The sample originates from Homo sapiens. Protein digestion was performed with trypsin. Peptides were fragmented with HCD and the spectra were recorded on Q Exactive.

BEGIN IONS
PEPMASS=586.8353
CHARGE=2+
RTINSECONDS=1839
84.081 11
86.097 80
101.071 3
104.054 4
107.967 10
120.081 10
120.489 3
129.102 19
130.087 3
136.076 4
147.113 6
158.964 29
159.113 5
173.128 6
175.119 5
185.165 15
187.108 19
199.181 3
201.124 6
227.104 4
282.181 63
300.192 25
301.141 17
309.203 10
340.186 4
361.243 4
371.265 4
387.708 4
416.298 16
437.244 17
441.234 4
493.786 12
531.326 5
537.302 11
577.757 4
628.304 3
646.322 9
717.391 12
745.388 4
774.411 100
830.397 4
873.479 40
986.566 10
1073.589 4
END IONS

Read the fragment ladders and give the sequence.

The precursor is at m/z 586.8353, its charge is 2+, and its neutral mass is 1171.656 Da.

y ladder as read from the C-terminus, with water plus a proton (19.018) as the base:
y1 147.113: +128.095 = K
y3 416.298: +269.185 = a gap that could be L/I + R
y4 531.326: +115.028 = D
y(n) 717.391: +186.065 = a gap that could be W, or A + D, or E + G
y(n) 774.411: +57.020 = G
y(n) 873.479: +99.068 = V
y(n) 986.566: +113.087 = L/I
y(n) 1073.589: +87.023 = S
Remainder from the last y ion to MH+: 99.07 = V

b series, N-terminal end first, starting from the mass of a proton (1.007):
b2 187.108: +186.101 = a gap that could be S + V
b3 300.192: +113.084 = L/I

What the steps support is VSLVG<gap 186.065>D<gap 269.185>K; they leave the rest open. L = Leu or Ile.

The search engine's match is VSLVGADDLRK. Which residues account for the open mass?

186.065 = AD (calculated 186.064)
269.185 = LR (calculated 269.185)
The whole peptide comes to 1171.656 Da, against 1171.656 measured.

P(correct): 0.99
Interpreted peaks:
147.113: y(1)
416.298: y(3)
531.326: y(4)
717.391: y(6)
774.411: y(7)
387.708: y(7)^2+
873.479: y(8)
437.244: y(8)^2+
986.566: y(9)
493.786: y(9)^2+
1073.589: y(10)
537.302: y(10)^2+
187.108: b(2)
300.192: b(3)
129.102: y(1)-H2O
130.087: y(1)-NH3
282.181: b(3)-H2O
159.113: a(2)
173.128: internal SL-CO
201.124: internal SL
84.081: Imm-K-NH3
86.097: Imm-L/I